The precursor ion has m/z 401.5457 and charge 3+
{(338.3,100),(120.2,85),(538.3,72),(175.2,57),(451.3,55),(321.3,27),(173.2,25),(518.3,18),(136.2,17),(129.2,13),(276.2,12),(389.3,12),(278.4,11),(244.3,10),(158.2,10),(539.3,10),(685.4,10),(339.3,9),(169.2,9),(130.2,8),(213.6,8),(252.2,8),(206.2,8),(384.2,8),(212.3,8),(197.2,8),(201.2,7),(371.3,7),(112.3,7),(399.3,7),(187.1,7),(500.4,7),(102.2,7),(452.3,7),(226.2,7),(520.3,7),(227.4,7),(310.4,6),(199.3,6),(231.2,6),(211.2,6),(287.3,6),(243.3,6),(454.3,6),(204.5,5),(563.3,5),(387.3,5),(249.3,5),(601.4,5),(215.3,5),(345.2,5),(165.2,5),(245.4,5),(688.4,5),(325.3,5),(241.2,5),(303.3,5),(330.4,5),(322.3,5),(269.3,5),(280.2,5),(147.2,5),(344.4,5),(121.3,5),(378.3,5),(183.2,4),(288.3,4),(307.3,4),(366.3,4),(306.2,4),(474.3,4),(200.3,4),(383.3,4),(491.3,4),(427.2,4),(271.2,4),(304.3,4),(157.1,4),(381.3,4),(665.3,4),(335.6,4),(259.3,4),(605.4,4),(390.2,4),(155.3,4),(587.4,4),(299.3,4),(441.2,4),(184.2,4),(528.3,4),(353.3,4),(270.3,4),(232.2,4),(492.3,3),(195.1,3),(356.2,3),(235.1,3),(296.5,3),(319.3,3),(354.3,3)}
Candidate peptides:
1. M[+15.9949]KLEFSIYR	99%
Modified residues: oxidation on M1 | Precursor mass error: -1.0 ppm | Bonds covered: 7 of 8 | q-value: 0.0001 | Neutral mass: 1201.615 Da | Residues the ladder does not order: M1-K2
Labelled peaks: 338.3 (y2), 120.2 (imm(F)), 538.3 (y4), 175.2 (y1), 451.3 (y3), 321.3 (y2-NH3), 518.3 (b4), 136.2 (imm(Y)), 276.2 (b2), 389.3 (b3), 158.2 (y1-NH3), 539.3 (y4 iso1), 685.4 (y5), 452.3 (y3 iso1), 665.3 (b5), 390.2 (b3 iso1)

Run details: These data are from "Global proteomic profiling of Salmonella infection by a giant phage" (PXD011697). Experimental condition: organism: Salmonella enterica serovar Typhimurium; material: cells; medium: M9CA medium with glucose. The proteins had been digested by trypsin. MS/MS acquired on Orbitrap Fusion Lumos. The fragment scans are low resolution (about ±0.5 m/z).